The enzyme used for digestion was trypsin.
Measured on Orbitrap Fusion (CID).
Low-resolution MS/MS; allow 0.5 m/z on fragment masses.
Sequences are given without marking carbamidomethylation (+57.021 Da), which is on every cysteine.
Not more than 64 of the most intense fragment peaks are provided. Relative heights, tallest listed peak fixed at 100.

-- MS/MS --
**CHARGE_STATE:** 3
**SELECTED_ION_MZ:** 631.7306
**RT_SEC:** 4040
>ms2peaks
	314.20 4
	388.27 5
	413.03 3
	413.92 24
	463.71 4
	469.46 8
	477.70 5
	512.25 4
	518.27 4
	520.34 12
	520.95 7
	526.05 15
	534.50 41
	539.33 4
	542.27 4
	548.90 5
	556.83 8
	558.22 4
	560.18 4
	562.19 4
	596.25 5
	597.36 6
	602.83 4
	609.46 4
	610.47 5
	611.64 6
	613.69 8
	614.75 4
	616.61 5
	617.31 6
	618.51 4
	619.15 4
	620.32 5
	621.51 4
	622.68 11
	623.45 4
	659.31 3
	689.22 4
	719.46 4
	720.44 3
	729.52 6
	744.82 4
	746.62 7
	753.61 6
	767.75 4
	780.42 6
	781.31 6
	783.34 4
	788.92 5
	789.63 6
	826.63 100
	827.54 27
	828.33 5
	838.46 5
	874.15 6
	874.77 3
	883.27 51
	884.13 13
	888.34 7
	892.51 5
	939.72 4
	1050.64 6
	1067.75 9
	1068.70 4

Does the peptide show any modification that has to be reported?
No.

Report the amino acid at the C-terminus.
Lysine [K].

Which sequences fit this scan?
KISNIRELLPVLEAVAK, 99%

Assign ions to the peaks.
| m/z | ion |
|---|---|
| 388.27 | y(4) |
| 413.92 | y(8)++ |
| 534.50 | b(9)++ |
| 729.52 | y(7) |
| 826.63 | y(8) or y(15)++ |
| 883.27 | y(16)++ |
| 939.72 | y(9) |
| 1067.75 | b(9) |
| 1068.70 | b(9) M+1 |